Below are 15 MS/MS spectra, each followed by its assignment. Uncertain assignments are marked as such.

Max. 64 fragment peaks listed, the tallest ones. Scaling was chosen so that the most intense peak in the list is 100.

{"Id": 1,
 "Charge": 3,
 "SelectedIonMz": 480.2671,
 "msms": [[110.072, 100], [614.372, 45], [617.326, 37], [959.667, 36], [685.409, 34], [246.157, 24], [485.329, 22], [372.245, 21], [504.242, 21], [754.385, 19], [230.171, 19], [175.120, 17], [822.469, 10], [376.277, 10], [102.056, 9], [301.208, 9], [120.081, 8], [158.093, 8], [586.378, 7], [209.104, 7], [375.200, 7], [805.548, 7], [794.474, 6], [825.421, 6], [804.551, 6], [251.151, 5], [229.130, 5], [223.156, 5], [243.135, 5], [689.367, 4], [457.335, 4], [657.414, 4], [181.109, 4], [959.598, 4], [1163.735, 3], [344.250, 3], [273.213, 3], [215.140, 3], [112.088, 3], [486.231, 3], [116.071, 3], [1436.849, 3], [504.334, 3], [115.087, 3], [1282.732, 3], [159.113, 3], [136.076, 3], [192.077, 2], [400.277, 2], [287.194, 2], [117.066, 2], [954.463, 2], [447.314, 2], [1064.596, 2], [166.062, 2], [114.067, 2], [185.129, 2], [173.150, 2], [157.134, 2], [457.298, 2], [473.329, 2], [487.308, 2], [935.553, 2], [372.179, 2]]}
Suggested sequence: [+229.1629]-AALEAHLEEAR
Est. probability: 0.99
What each peak is: 102.06 -> imm(E); 110.07 -> imm(H); 112.09 -> imm(R-NH3); 157.13 -> AL-CO internal; 158.09 -> y1-NH3; 175.12 -> y1; 181.11 -> AH-CO internal; 185.13 -> AL internal; 209.10 -> AH internal; 215.14 -> LE-CO internal; 223.16 -> HL-CO internal; 229.13 -> y2-NH3; 230.17 -> cleaved tag; 243.14 -> LE internal; 246.16 -> y2; 251.15 -> HL internal; 273.21 -> a1; 301.21 -> b1; 344.25 -> a2; 372.18 -> LEE internal; 372.25 -> b2; 375.20 -> y3; 457.34 -> a3; 485.33 -> b3; 486.23 -> y4-H2O; 504.24 -> y4; 586.38 -> a4; 614.37 -> b4; 617.33 -> y5; 657.41 -> a5; 685.41 -> b5; 754.39 -> y6; 794.47 -> a6; 822.47 -> b6; 825.42 -> y7; 935.55 -> b7; 954.46 -> y8; 1064.60 -> b8

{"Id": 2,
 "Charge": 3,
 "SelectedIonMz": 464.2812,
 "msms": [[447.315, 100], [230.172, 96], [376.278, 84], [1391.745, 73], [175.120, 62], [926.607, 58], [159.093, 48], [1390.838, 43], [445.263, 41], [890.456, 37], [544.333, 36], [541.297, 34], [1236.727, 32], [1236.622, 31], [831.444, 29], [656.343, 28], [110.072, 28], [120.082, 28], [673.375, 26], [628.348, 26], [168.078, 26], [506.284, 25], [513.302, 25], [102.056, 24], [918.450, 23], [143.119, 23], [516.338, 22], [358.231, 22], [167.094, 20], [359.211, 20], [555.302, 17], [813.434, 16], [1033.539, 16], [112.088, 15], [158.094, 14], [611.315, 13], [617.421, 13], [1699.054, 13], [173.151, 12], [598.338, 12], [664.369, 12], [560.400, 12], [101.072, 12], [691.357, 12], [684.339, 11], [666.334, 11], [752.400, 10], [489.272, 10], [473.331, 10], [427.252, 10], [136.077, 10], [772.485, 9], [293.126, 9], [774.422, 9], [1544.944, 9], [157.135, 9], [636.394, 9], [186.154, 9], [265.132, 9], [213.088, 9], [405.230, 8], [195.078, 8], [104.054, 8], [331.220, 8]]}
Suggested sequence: [+229.1629]-QSVETGLAK[+229.1629]
Est. probability: 0.99
What each peak is: 101.07 -> imm(Q); 102.06 -> imm(E); 230.17 -> cleaved tag; 358.23 -> b1; 376.28 -> y1; 427.25 -> b2-H2O; 445.26 -> b2; 447.32 -> y2; 516.34 -> a3; 544.33 -> b3; 560.40 -> y3; 617.42 -> y4; 656.34 -> b4-NH3; 673.38 -> b4; 774.42 -> b5; 813.43 -> b6-H2O; 831.44 -> b6; 1390.84 -> p

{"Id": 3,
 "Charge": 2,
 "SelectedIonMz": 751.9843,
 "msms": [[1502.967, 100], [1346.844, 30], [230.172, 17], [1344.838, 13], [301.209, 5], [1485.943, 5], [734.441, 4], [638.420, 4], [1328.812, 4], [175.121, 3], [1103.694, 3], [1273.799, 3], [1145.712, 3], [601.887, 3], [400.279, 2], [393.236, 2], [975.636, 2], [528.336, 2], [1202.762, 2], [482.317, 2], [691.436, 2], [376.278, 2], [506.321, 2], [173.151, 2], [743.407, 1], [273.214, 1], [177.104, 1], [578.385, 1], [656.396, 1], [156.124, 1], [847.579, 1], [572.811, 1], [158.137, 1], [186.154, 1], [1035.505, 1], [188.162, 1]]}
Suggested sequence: [+229.1629]-AVQQNK[+229.1629]K[+229.1629]
Est. probability: 0.90
What each peak is: 230.17 -> cleaved tag; 273.21 -> a1; 301.21 -> b1; 376.28 -> y1; 400.28 -> b2; 528.34 -> b3; 601.89 -> y6++; 656.40 -> b4; 847.58 -> y3; 975.64 -> y4; 1103.69 -> y5; 1202.76 -> y6; 1502.97 -> p

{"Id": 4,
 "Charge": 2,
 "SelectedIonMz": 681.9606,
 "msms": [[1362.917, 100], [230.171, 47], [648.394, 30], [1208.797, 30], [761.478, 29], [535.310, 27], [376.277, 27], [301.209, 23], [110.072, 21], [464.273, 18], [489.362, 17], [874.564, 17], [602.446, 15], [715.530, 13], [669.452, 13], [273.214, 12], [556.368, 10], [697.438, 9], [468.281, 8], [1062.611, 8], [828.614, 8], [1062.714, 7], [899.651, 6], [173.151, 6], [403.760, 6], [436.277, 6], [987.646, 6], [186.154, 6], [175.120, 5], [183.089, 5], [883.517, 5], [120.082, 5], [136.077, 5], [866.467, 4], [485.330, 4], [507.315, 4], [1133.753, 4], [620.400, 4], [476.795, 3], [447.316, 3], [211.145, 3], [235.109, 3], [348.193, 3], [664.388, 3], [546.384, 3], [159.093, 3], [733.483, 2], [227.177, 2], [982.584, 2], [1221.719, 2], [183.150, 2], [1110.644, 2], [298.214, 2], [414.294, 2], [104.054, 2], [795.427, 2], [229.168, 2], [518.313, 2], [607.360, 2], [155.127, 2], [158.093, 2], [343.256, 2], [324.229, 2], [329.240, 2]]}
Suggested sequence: [+229.1629]-AYALLLLK[+229.1629]
Est. probability: 0.99
What each peak is: 136.08 -> imm(Y); 227.18 -> LL internal; 230.17 -> cleaved tag; 235.11 -> YA internal; 273.21 -> a1; 298.21 -> ALL internal; 301.21 -> b1; 348.19 -> YAL internal; 376.28 -> y1; 436.28 -> a2; 464.27 -> b2; 489.36 -> y2; 507.32 -> a3; 535.31 -> b3; 602.45 -> y3; 620.40 -> a4; 648.39 -> b4; 715.53 -> y4; 733.48 -> a5; 761.48 -> b5; 828.61 -> y5; 874.56 -> b6; 899.65 -> y6; 987.65 -> b7; 1062.71 -> y7; 1362.92 -> p

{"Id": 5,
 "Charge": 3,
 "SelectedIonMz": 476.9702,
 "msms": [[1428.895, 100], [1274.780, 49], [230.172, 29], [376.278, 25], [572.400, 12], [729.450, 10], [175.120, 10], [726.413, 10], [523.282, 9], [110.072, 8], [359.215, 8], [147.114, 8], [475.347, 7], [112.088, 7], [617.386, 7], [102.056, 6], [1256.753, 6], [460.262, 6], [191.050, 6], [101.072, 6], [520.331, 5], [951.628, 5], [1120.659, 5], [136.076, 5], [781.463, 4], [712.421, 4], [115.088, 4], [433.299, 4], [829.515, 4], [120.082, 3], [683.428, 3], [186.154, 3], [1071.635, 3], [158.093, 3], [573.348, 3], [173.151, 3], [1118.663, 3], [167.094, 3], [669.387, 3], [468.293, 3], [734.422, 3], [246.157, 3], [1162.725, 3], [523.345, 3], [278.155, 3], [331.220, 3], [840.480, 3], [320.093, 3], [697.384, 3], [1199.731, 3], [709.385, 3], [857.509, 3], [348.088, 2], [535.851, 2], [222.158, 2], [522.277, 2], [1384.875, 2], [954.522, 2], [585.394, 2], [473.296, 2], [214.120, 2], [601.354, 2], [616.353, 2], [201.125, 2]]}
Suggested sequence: [+229.1629]-ETIRQPVK[+229.1629]
Est. probability: 0.99
What each peak is: 101.07 -> imm(Q); 102.06 -> imm(E); 112.09 -> imm(R-NH3); 230.17 -> cleaved tag; 331.22 -> a1; 359.22 -> b1; 376.28 -> y1; 460.26 -> b2; 475.35 -> y2; 535.85 -> y7++; 572.40 -> y3; 573.35 -> b3; 683.43 -> y4-NH3; 712.42 -> b4-NH3; 729.45 -> b4; 829.52 -> a5; 840.48 -> b5-NH3; 857.51 -> b5; 1428.90 -> p

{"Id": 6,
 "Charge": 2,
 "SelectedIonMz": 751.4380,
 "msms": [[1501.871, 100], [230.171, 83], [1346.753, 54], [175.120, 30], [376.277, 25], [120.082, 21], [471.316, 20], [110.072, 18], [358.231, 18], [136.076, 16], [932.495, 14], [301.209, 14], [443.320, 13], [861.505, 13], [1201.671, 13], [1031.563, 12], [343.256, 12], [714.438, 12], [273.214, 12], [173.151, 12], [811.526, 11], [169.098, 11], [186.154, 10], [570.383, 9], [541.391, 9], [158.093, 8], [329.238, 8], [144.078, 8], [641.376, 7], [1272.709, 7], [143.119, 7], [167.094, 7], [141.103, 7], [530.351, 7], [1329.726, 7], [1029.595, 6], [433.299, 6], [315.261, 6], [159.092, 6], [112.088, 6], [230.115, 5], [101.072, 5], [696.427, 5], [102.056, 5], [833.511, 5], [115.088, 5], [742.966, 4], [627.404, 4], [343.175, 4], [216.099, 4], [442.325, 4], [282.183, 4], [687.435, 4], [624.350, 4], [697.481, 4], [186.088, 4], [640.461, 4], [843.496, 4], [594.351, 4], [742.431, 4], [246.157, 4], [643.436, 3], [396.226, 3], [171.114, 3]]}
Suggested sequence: [+229.1629]-AGIVGSFPALNAR
Est. probability: 0.99
What each peak is: 112.09 -> imm(R-NH3); 120.08 -> imm(F); 158.09 -> y1-NH3; 175.12 -> y1; 230.17 -> cleaved tag; 246.16 -> y2; 273.21 -> a1; 282.18 -> PAL internal; 301.21 -> b1; 343.18 -> y3-NH3; 358.23 -> b2; 396.23 -> PALN internal; 443.32 -> a3; 471.32 -> b3; 570.38 -> b4; 624.35 -> y6-NH3; 627.40 -> b5; 641.38 -> y6; 696.43 -> b6-H2O; 714.44 -> b6; 742.43 -> p-H2O++; 833.51 -> a7; 843.50 -> b7-H2O; 861.51 -> b7; 932.50 -> y9; 1029.60 -> b9; 1031.56 -> y10; 1201.67 -> y12; 1501.87 -> p

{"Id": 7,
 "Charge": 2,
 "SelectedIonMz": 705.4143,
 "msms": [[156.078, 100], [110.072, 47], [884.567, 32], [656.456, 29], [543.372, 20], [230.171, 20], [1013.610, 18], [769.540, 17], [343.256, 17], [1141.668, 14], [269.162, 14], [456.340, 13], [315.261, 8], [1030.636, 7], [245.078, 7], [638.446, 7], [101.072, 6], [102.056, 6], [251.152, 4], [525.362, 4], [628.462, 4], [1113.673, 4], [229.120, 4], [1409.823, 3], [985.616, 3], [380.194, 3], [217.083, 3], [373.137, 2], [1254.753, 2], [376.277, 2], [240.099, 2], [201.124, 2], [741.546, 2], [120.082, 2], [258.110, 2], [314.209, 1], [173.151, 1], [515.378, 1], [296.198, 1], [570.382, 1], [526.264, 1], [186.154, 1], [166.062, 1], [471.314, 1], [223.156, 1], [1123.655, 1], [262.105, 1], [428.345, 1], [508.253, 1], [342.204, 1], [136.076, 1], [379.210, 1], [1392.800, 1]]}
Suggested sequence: [+229.1629]-ILSLIDEQLH
Est. probability: 0.50
Not ruled out: [+229.1629]-ILSLLDEQLH, probability 0.50
Leucine and isoleucine cannot be told apart here.
What each peak is for the first candidate: 101.07 -> imm(Q); 102.06 -> imm(E); 110.07 -> imm(H); 156.08 -> y1; 201.12 -> LS internal; 217.08 -> DE-CO internal; 229.12 -> ID internal; 230.17 -> cleaved tag; 240.10 -> EQ-H2O internal; 245.08 -> DE internal; 251.15 -> y2-H2O; 258.11 -> EQ internal; 269.16 -> y2; 296.20 -> LSL-H2O internal; 314.21 -> LSL internal; 315.26 -> a1; 342.20 -> LID internal; 343.26 -> b1; 373.14 -> DEQ internal; 379.21 -> y3-H2O; 380.19 -> y3-NH3; 428.35 -> a2; 456.34 -> b2; 508.25 -> y4-H2O; 515.38 -> a3; 525.36 -> b3-H2O; 526.26 -> y4; 543.37 -> b3; 628.46 -> a4; 638.45 -> b4-H2O; 656.46 -> b4; 741.55 -> a5; 769.54 -> b5; 884.57 -> b6; 985.62 -> a7; 1013.61 -> b7; 1113.67 -> a8; 1123.66 -> b8-H2O; 1141.67 -> b8; 1254.75 -> b9; 1409.82 -> p

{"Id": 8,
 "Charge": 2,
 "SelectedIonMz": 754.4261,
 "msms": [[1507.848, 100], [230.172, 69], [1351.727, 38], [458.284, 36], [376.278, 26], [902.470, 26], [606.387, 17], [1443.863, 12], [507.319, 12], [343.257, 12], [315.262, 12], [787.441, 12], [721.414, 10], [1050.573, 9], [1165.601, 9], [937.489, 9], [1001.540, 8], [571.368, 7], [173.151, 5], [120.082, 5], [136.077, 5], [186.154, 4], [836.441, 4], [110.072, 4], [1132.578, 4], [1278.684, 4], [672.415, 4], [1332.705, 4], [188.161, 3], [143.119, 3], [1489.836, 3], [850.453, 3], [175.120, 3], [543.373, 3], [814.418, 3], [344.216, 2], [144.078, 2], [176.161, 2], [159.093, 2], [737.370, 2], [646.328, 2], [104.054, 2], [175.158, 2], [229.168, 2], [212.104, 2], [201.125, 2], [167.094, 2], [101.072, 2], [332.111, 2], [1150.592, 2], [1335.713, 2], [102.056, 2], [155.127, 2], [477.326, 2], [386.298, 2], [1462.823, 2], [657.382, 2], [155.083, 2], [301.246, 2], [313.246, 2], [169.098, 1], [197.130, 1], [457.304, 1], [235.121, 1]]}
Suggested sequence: [+229.1629]-IDITDDVMK[+229.1629]
Est. probability: 0.99
What each peak is: 104.05 -> imm(M); 230.17 -> cleaved tag; 315.26 -> a1; 332.11 -> TDD internal; 343.26 -> b1; 376.28 -> y1; 458.28 -> b2; 507.32 -> y2; 543.37 -> a3; 571.37 -> b3; 606.39 -> y3; 672.42 -> b4; 721.41 -> y4; 787.44 -> b5; 836.44 -> y5; 902.47 -> b6; 937.49 -> y6; 1001.54 -> b7; 1050.57 -> y7; 1132.58 -> b8; 1165.60 -> y8; 1507.85 -> p

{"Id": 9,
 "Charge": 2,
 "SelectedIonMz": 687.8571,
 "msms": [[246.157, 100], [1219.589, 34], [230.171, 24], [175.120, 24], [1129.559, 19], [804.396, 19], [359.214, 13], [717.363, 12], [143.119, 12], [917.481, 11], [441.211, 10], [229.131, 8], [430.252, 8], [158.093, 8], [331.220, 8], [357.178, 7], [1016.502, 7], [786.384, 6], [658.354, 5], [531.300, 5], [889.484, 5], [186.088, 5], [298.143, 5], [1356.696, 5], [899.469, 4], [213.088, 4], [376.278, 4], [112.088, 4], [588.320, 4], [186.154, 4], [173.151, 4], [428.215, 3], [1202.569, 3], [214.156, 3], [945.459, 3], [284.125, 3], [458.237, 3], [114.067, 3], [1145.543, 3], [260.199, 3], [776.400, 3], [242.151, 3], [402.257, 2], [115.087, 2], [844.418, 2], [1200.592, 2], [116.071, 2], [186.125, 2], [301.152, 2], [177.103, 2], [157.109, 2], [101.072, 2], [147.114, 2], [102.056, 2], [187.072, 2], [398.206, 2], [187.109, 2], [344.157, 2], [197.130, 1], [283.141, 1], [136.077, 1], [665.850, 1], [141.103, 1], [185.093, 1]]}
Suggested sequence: [+229.1629]-EATGESLPDAR
Est. probability: 0.99
What each peak is: 102.06 -> imm(E); 112.09 -> imm(R-NH3); 157.11 -> y1-H2O; 158.09 -> y1-NH3; 175.12 -> y1; 185.09 -> PD-CO internal; 187.07 -> GE internal; 213.09 -> PD internal; 229.13 -> y2-NH3; 230.17 -> cleaved tag; 246.16 -> y2; 284.13 -> PDA internal; 331.22 -> a1; 344.16 -> y3-NH3; 359.21 -> b1; 402.26 -> a2; 430.25 -> b2; 441.21 -> y4-NH3; 458.24 -> y4; 531.30 -> b3; 588.32 -> b4; 658.35 -> y6; 717.36 -> b5; 776.40 -> a6; 786.38 -> b6-H2O; 804.40 -> b6; 844.42 -> y8; 889.48 -> a7; 899.47 -> b7-H2O; 917.48 -> b7; 945.46 -> y9; 1016.50 -> y10; 1129.56 -> b9; 1200.59 -> b10

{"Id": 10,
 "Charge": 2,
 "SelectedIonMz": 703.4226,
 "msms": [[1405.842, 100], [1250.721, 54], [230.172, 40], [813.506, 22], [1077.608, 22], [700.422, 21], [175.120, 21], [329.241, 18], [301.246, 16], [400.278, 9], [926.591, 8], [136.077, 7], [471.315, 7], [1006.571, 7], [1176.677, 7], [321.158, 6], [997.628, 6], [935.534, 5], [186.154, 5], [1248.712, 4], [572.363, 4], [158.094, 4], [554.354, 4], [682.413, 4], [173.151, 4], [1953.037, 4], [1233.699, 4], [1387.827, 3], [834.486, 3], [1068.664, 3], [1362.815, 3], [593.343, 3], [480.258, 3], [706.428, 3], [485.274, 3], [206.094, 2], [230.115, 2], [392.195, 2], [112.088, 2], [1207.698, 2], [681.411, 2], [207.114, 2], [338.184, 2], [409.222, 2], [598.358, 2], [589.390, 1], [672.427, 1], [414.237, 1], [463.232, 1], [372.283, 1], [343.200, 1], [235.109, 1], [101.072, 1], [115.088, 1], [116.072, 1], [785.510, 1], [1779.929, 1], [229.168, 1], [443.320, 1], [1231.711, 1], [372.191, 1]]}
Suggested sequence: [+229.1629]-VAATQLIAAYR
Est. probability: 0.99
What each peak is: 101.07 -> imm(Q); 112.09 -> imm(R-NH3); 136.08 -> imm(Y); 158.09 -> y1-NH3; 175.12 -> y1; 207.11 -> AY-CO internal; 230.12 -> TQ internal; 230.17 -> cleaved tag; 235.11 -> AY internal; 301.25 -> a1; 321.16 -> y2-NH3; 329.24 -> b1; 338.18 -> y2; 343.20 -> TQL internal; 372.19 -> AATQ internal; 372.28 -> a2; 392.20 -> y3-NH3; 400.28 -> b2; 409.22 -> y3; 414.24 -> ATQL internal; 443.32 -> a3; 463.23 -> y4-NH3; 471.32 -> b3; 480.26 -> y4; 554.35 -> b4-H2O; 572.36 -> b4; 593.34 -> y5; 672.43 -> a5; 682.41 -> b5-H2O; 700.42 -> b5; 706.43 -> y6; 785.51 -> a6; 813.51 -> b6; 834.49 -> y7; 926.59 -> b7; 935.53 -> y8; 997.63 -> b8; 1006.57 -> y9; 1068.66 -> b9; 1077.61 -> y10; 1405.84 -> p

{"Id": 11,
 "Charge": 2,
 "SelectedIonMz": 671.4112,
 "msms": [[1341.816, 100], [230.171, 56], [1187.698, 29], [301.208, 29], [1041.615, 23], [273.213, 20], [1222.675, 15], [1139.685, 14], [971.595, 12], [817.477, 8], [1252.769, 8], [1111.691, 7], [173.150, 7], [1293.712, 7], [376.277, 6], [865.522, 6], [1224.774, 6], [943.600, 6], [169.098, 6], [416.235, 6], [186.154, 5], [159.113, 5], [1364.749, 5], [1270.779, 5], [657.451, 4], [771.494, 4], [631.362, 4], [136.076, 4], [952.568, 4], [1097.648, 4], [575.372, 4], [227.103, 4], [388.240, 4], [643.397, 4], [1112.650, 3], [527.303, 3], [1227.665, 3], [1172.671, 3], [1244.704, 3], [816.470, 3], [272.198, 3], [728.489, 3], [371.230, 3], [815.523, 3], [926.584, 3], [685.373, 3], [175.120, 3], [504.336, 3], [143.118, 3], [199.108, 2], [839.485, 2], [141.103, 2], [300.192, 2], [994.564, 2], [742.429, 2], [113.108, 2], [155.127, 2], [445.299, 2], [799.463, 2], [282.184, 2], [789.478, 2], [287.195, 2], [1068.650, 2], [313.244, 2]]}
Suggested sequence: [+229.1629]-GEPTAPLAK[+229.1629]
Est. probability: 0.90
What each peak is: 230.17 -> cleaved tag; 287.20 -> b1; 376.28 -> y1; 388.24 -> a2; 416.24 -> b2; 657.45 -> y4; 685.37 -> b5; 728.49 -> y5; 926.58 -> y7; 1341.82 -> p

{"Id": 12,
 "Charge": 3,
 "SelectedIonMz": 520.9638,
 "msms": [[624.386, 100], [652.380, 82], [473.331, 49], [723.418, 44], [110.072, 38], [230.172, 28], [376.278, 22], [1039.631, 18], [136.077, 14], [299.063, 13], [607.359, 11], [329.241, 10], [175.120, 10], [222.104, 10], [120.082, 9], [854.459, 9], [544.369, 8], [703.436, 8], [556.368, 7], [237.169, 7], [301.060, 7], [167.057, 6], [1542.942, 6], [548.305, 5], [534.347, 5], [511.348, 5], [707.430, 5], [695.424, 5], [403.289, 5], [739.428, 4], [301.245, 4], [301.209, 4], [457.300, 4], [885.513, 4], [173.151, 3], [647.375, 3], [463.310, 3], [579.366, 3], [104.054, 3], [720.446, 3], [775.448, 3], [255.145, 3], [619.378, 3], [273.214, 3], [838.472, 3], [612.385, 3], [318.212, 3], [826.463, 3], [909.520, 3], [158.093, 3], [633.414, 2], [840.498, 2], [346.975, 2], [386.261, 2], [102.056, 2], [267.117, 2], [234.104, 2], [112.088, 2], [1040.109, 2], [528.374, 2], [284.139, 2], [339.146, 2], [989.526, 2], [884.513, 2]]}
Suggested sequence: [+229.1629]-VWHAMYAPK[+229.1629]
Est. probability: 0.99
What each peak is: 104.05 -> imm(M); 110.07 -> imm(H); 136.08 -> imm(Y); 230.17 -> cleaved tag; 237.17 -> y2++; 301.25 -> a1; 329.24 -> b1; 376.28 -> y1; 473.33 -> y2; 544.37 -> y3; 624.39 -> a3; 652.38 -> b3; 695.42 -> a4; 707.43 -> y4; 723.42 -> b4; 826.46 -> a5; 838.47 -> y5; 854.46 -> b5

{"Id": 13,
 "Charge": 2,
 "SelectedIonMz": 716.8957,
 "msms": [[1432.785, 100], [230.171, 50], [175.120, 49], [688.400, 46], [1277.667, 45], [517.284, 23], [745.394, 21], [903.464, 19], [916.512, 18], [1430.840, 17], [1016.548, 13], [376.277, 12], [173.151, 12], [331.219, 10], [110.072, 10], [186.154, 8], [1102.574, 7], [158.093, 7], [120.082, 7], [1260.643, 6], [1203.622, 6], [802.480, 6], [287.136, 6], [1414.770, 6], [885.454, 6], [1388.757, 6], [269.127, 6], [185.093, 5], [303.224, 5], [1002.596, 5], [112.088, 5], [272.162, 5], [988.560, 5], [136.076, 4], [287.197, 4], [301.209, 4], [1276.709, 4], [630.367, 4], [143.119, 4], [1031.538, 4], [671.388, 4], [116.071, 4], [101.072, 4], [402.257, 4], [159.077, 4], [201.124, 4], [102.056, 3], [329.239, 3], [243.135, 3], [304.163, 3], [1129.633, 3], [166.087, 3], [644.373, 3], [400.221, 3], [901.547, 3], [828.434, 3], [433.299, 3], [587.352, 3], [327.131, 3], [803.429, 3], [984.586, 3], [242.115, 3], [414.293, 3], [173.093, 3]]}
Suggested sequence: [+229.1629]-TADLDTGLIER
Est. probability: 0.99
What each peak is: 102.06 -> imm(E); 112.09 -> imm(R-NH3); 158.09 -> y1-NH3; 175.12 -> y1; 230.17 -> cleaved tag; 272.16 -> TGL internal; 287.14 -> y2-NH3; 303.22 -> a1; 304.16 -> y2; 331.22 -> b1; 400.22 -> y3-NH3; 402.26 -> b2; 517.28 -> b3; 587.35 -> y5; 630.37 -> b4; 688.40 -> y6; 745.39 -> b5; 803.43 -> y7; 828.43 -> b6-H2O; 885.45 -> b7-H2O; 903.46 -> b7; 916.51 -> y8; 988.56 -> a8; 1016.55 -> b8; 1031.54 -> y9; 1102.57 -> y10; 1129.63 -> b9; 1432.79 -> p

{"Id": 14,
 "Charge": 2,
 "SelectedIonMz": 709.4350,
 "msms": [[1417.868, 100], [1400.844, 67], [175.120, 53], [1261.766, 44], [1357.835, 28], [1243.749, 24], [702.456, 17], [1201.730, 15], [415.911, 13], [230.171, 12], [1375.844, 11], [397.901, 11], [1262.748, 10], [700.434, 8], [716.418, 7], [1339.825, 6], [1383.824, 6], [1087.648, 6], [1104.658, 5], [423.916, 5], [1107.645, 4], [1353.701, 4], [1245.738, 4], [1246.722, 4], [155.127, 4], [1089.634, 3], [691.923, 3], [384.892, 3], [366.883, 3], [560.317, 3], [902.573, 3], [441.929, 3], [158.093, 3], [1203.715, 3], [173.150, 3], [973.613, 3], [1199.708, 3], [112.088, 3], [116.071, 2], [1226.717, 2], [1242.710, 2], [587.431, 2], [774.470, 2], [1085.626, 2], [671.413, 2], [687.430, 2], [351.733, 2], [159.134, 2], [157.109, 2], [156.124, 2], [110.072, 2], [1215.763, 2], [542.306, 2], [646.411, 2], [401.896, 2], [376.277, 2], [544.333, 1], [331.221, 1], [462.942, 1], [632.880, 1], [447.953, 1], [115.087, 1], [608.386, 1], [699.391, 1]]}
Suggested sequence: [+229.1629]-K[+229.1629]DTVANRR
Est. probability: 0.99
What each peak is: 112.09 -> imm(R-NH3); 157.11 -> y1-H2O; 158.09 -> y1-NH3; 175.12 -> y1; 230.17 -> cleaved tag; 331.22 -> y2; 544.33 -> b6++; 587.43 -> b1; 699.39 -> y6-NH3; 700.43 -> p-H2O++; 702.46 -> b2; 716.42 -> y6; 902.57 -> b4; 973.61 -> b5; 1087.65 -> b6; 1215.76 -> a7; 1226.72 -> b7-NH3; 1243.75 -> b7; 1417.87 -> p

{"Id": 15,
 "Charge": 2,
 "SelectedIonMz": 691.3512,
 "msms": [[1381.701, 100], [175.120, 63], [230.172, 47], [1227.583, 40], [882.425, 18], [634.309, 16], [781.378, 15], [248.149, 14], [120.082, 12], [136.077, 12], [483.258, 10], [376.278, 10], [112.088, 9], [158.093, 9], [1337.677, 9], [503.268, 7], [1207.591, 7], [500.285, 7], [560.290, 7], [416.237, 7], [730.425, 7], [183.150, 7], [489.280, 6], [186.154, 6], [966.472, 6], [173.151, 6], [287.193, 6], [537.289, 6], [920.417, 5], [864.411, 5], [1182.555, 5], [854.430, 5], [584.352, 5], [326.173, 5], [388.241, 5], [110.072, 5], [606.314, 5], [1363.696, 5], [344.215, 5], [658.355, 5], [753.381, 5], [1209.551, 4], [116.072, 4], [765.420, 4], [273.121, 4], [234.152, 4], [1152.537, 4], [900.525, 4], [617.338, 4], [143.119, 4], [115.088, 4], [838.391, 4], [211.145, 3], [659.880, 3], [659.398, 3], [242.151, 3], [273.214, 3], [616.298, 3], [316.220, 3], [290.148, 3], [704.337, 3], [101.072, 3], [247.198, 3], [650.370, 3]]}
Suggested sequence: [+229.1629]-GESMFTPLDR
Est. probability: 0.99
What each peak is: 112.09 -> imm(R-NH3); 120.08 -> imm(F); 158.09 -> y1-NH3; 175.12 -> y1; 230.17 -> cleaved tag; 273.12 -> y2-NH3; 287.19 -> b1; 290.15 -> y2; 326.17 -> PLD internal; 388.24 -> a2; 416.24 -> b2; 483.26 -> y4-NH3; 500.29 -> y4; 503.27 -> b3; 606.31 -> a4; 616.30 -> b4-H2O; 634.31 -> b4; 753.38 -> a5; 781.38 -> b5; 854.43 -> a6; 864.41 -> b6-H2O; 882.43 -> b6; 966.47 -> y8; 1207.59 -> b9; 1381.70 -> p

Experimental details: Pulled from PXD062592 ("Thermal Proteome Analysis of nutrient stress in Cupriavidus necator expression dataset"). The sample was sourced from Cupriavidus necator H16. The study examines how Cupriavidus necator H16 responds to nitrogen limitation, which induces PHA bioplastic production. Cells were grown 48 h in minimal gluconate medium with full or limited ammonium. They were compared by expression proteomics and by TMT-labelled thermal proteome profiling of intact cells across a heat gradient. Protease for the digest: trypsin. Run on Q Exactive. Charge deconvolution was applied to those fragments whose charge was readable.